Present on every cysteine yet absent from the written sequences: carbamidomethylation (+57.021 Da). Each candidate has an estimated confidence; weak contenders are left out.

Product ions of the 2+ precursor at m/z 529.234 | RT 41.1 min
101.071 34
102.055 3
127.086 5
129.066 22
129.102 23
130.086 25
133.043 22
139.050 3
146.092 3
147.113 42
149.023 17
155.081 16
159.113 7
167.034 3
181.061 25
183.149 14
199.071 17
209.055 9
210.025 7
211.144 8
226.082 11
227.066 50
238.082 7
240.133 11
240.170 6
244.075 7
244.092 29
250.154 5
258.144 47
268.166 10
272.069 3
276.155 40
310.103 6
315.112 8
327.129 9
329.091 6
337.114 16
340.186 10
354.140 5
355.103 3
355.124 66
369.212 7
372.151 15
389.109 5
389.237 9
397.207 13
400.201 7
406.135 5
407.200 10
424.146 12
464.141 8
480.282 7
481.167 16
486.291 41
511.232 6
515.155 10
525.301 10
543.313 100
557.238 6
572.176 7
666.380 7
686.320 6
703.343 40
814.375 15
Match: [Gln->pyro-Glu]-QDQCGPLEK (99%)
Mods: cyclisation to pyroglutamate on the N-terminus | Formula: C43H68N12O17S | Intensity explained: 75% | Bonds covered: 7 of 8 | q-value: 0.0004 | Stretches of unproven order: Q1-D2
Peak labels: 101.071 is imm Q, 102.055 is imm E, 127.086 is internal GP-CO, 129.102 is y(1)-H2O, 130.086 is y(1)-NH3, 133.043 is imm C(cam), 147.113 is y(1), 155.081 is internal GP, 183.149 is internal PL-CO, 199.071 is a(2), 209.055 is b(2)-H2O, 211.144 is internal PL, 227.066 is b(2), 244.092 is internal DQ, 258.144 is y(2)-H2O, 268.166 is internal GPL, 276.155 is y(2), 315.112 is internal CGP, 327.129 is a(3), 337.114 is b(3)-H2O, 340.186 is internal PLE, 355.124 is b(3), 389.237 is y(3), 397.207 is internal GPLE, 407.200 is y(7)-H2O^2, 486.291 is y(4), 515.155 is b(4), 525.301 is y(5)-H2O, 543.313 is y(5), 572.176 is b(5), 686.320 is y(6)-NH3, 703.343 is y(6), 814.375 is y(7)-NH3

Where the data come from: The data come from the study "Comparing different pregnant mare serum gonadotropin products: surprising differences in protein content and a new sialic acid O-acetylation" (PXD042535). The sample was sourced from Equus caballus. 50 µg of each product digested by modified FASP (3K MWCO filter, DTT reduction, iodoacetamide alkylation) with trypsin or GluC for 16 h, C18 ZipTip desalting; LC-MS/MS on Q Exactive. Digestion protease: trypsin. Source instrument: Q Exactive.